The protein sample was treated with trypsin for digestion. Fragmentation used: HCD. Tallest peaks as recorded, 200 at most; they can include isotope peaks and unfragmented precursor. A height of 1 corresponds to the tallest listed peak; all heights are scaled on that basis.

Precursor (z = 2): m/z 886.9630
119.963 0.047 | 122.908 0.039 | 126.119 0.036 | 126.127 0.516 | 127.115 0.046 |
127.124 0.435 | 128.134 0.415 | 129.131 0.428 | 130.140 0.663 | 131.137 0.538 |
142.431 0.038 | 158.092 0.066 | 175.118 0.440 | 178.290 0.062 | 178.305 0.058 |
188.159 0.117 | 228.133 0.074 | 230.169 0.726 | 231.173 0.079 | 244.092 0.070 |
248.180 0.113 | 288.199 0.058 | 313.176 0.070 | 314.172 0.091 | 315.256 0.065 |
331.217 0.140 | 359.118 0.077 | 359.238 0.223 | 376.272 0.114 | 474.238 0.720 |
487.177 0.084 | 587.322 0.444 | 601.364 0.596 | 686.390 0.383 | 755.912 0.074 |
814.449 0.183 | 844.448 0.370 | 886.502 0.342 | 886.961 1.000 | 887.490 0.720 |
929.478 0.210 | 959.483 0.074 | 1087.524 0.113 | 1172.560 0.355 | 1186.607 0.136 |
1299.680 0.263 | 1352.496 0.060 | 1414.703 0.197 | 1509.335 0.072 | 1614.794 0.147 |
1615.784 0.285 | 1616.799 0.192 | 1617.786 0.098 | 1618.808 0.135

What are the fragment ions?
y1 175.118 | y2 288.199 | y3 359.238 | y5 601.364 | y7 844.448 | y8 959.483 | y9 1087.524 | y10 1186.607 | y11 1299.680 | b2 474.238 | b3 587.322 | b4 686.390 | b5 814.449 | b6 929.478 | b8 1172.560 | y1-NH3 158.092 | a1 331.217 | precursor^2 886.961 | internal VQ 228.133 | internal QD 244.092 | internal LEA 314.172 | internal DQD 359.118 | internal QDQD 487.177 | cleaved tag 230.169 | tag reporter 126.119 | tag reporter 126.127 | tag reporter 127.124 | tag reporter 128.134 | tag reporter 129.131 | tag reporter 130.140 | tag reporter 131.137 | cleaved tag M+1 231.173

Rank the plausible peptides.
(+229.16)-EDLVQDQDLEAIR
Confidence: very high, 99%

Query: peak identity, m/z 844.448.
At m/z 844.448 the ion is y7, which denotes the last 7 residues (QDLEAIR), charge 1+.